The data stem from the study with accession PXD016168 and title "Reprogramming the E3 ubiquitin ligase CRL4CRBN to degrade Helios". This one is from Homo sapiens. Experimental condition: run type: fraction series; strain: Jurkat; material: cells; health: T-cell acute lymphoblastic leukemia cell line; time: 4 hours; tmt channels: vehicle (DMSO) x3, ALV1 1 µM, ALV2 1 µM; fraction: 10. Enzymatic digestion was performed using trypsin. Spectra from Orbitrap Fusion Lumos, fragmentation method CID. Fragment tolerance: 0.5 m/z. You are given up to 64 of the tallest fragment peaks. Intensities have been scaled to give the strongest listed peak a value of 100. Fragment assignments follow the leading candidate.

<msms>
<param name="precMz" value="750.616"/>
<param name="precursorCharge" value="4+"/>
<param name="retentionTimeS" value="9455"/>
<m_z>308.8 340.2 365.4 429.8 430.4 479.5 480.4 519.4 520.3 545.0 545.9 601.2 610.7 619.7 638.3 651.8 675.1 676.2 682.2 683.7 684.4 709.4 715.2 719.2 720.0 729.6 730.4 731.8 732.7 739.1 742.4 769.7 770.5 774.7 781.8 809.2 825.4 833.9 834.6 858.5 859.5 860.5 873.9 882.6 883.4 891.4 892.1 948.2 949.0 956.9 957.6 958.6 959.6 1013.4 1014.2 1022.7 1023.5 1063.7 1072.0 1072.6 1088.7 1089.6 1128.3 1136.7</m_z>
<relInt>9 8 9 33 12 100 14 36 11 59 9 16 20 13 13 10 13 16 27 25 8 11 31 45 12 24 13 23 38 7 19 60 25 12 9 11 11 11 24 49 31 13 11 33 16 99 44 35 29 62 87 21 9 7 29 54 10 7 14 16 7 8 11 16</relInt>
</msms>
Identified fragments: 519.4: b3, 520.3: b3 iso1, 638.3: y16³⁺, 683.7: y11²⁺, 719.2: y12²⁺, 729.6: b5, 730.4: b5 iso1, 769.7: y13²⁺, 809.2: b13-H2O²⁺, 833.9: y14²⁺, 858.5: b6, 859.5: b6 iso1, 891.4: y15²⁺, 956.9: y16²⁺, 957.6: b7, 958.6: b7 iso1, 1072.0: y18²⁺, 1088.7: b8
ID: (tmt)-SAMPIEVMMNETAQQNMENHPVIR (prob. 90%)
Mods: a TMT 6/10/11-plex tag on the N-terminus; Calculated mass: 2998.4336 Da; Bonds covered: 10 of 23; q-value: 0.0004; Organism: Homo sapiens; Order not fixed by the main ion series: S1-M3, P4-I5, Q14-R24